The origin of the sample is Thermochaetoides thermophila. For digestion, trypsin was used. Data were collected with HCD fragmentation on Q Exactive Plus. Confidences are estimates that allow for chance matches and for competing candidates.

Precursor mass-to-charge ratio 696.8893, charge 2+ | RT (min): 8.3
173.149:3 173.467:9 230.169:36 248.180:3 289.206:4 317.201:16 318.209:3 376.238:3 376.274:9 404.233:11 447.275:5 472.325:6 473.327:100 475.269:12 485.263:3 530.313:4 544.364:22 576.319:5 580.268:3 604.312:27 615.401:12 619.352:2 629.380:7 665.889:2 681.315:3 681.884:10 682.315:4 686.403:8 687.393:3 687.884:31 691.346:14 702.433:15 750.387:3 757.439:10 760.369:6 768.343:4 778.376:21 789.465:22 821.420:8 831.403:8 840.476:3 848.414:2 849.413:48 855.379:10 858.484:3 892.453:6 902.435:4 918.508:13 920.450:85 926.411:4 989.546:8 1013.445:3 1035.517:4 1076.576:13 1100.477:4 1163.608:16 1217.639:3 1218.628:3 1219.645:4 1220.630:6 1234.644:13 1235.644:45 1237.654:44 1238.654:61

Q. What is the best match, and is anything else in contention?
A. (tmt)-SSAESSAAPK(tmt)
Match probability: 99%

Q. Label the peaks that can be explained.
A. tag ion (230.17), a1 (289.21), b1 (317.20), a2 (376.24), y1 (376.27), b2 (404.23), a3 (447.28), y2 (473.33), b3 (475.27), y3 (544.36), a4 (576.32), b4 (604.31), y4 (615.40), parent-H2O++ (687.88), b5 (691.35), y5 (702.43), b6-H2O (760.37), b6 (778.38), y6 (789.47), a7 (821.42), b7-H2O (831.40), b7 (849.41), a8 (892.45), b8-H2O (902.44), y7 (918.51), b8 (920.45), y8 (989.55), y9 (1076.58)